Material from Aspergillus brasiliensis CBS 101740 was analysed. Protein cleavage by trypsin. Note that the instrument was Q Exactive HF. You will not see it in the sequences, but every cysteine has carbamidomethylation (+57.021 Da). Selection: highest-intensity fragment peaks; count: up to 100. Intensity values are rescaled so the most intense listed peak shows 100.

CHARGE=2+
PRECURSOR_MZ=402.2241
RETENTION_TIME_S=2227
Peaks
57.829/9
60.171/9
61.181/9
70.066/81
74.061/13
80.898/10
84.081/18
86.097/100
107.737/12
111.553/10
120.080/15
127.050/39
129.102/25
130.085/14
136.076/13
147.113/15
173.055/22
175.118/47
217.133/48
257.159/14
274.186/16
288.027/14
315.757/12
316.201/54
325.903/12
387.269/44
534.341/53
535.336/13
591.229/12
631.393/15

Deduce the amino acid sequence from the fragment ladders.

Precursor record: m/z 402.2241 | charge 2+ | neutral mass 802.434 Da.

y series, C-terminal end first, starting from the mass of water plus a proton (19.018):
y1 175.118: +156.100 = R
y2 274.186: +99.068 = V
y3 387.269: +113.083 = L/I
y4 534.341: +147.072 = F
y5 631.393: +97.052 = P
Beyond the last y ion, up to the whole peptide (MH+): 172.05 = tentatively D + G, order unknown

These steps get as far as [172.05]PFLVR, leaving the gaps open. Read L as L or I.

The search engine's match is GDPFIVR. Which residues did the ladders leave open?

172.05 = GD (calculated 172.048)
Its calculated mass is 802.434 Da, and the precursor gives 802.434.

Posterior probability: 99%
Fragment matches: 70.066 is imm(P), 86.097 is imm(L/I), 120.080 is imm(F), 173.055 is b2, 175.118 is y1, 257.159 is y2-NH3, 274.186 is y2, 316.201 is y5 2+, 387.269 is y3, 534.341 is y4, 631.393 is y5